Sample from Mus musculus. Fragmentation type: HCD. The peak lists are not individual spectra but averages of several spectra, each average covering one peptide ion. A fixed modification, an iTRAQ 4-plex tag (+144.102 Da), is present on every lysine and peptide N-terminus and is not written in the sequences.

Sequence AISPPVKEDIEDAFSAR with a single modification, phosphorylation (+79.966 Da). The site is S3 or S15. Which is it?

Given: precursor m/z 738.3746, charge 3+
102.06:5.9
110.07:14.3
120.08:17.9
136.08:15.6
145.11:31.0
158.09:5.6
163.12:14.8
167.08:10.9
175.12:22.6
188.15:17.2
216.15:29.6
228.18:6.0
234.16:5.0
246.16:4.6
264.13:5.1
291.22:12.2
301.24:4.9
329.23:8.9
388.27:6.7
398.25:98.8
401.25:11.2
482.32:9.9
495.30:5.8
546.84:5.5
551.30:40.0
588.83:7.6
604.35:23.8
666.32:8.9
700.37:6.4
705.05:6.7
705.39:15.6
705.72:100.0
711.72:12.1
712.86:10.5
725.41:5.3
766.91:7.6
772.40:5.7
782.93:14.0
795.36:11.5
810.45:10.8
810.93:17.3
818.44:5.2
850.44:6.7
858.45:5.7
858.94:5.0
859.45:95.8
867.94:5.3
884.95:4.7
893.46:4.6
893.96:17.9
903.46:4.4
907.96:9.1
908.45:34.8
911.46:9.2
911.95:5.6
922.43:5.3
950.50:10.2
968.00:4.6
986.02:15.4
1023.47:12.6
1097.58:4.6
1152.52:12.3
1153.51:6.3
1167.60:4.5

A fit to y5 at 551.30, y14++ at 859.45 and y8 at 908.45 is obtained with S3 and not with S15. Answer: S3 (AIS(ph)PPVKEDIEDAFSAR).

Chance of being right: 99%
Ion assignments: 175.12 y1, 246.16 y2, 551.30 y5, 666.32 y6, 795.36 y7, 908.45 y8, 1023.47 y9, 1152.52 y10, 712.86 y11++, 810.93 y13++, 859.45 y14++, 216.15 b1, 329.23 b2, 158.09 y1-NH3, 850.44 y14-H2O++, 893.96 y15-H3PO4++, 950.50 y16-H3PO4++, 398.25 b3-H3PO4, 495.30 b4-H3PO4, 482.32 b7-H3PO4++, 546.84 b8-H3PO4++, 604.35 b9-H3PO4++, 725.41 b11-H3PO4++, 782.93 b12-H3PO4++, 818.44 b13-H3PO4++, 858.94 b13-NH3++, 188.15 a1, 301.24 a2, 705.72 precursor-H3PO4+++, 810.45 int(PPVKED), 102.06 imm(E), 120.08 imm(F), 145.11 cleaved tag